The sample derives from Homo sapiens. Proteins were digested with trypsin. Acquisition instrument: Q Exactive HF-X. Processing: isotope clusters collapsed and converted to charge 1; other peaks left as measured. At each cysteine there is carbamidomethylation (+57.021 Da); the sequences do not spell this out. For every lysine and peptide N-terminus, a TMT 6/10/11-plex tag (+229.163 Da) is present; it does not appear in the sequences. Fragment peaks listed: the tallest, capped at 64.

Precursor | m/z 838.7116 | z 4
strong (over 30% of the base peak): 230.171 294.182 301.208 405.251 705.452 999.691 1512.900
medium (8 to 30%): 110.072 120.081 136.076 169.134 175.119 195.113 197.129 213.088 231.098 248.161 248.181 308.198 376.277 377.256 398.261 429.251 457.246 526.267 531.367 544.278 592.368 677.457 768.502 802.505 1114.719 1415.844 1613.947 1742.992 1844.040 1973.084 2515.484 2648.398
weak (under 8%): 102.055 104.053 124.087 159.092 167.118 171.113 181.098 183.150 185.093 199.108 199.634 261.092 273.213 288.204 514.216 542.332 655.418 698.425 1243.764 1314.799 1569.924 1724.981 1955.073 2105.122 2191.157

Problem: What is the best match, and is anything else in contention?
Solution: APPPLPPVYSMETETPTAEDIQLLKR [confident, 99%]

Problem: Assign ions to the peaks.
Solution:
- 102.055: imm. E
- 104.053: imm. M
- 136.076: imm. Y
- 167.118: int PP-CO
- 169.134: int PV-CO
- 171.113: int TP-CO
- 175.119: y(1)
- 181.098: int TP-H2O
- 195.113: int PP
- 197.129: int PV
- 199.108: int TP
- 213.088: int ET-H2O
- 230.171: intact tag
- 231.098: int ET
- 261.092: int ME
- 273.213: a(1)
- 294.182: int PPV
- 301.208: b(1)
- 308.198: int PPL
- 398.261: b(2)
- 405.251: int PPPL
- 457.246: int PPVY
- 514.216: int PTAED
- 544.278: int PPVYS
- 592.368: b(4)
- 677.457: a(5)
- 705.452: b(5)
- 802.505: b(6)
- 999.691: y(6)
- 1114.719: y(7)
- 1243.764: y(8)
- 1314.799: y(9)
- 1415.844: y(10)
- 1512.900: y(11)
- 1613.947: y(12)
- 1724.981: y(13)-H2O
- 1742.992: y(13)
- 1844.040: y(14)
- 1955.073: y(15)-H2O
- 1973.084: y(15)
- 2191.157: y(17)

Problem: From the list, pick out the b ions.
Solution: b1, b2, b4, b5 and b6.

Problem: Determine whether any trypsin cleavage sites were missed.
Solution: The peptide has 1, after K25.